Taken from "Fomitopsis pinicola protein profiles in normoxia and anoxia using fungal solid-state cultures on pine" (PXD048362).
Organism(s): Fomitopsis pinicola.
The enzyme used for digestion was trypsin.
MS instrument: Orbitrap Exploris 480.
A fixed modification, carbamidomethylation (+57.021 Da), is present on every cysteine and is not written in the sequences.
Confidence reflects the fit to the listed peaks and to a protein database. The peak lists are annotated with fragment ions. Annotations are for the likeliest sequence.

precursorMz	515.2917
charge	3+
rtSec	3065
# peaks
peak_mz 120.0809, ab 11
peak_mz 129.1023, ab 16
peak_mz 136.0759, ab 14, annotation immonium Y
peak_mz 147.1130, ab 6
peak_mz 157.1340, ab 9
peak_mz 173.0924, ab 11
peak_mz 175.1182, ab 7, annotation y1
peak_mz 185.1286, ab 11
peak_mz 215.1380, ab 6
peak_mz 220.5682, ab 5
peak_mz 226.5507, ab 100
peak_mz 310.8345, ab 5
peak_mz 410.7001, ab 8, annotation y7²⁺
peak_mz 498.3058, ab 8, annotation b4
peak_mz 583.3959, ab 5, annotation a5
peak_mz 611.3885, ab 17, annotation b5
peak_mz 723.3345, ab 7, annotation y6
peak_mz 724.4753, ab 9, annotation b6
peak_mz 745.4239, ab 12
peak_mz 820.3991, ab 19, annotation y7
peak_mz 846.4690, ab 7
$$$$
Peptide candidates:
#1 RLVELIPGQYEAR, 90%
PTMs: none
Elemental formula: C69H114N20O20
Share of listed intensity explained: 33%
Backbone bonds with an ion: 5 of 12
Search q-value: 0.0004
Order not shown by the fragments: R1-E4, G8-A12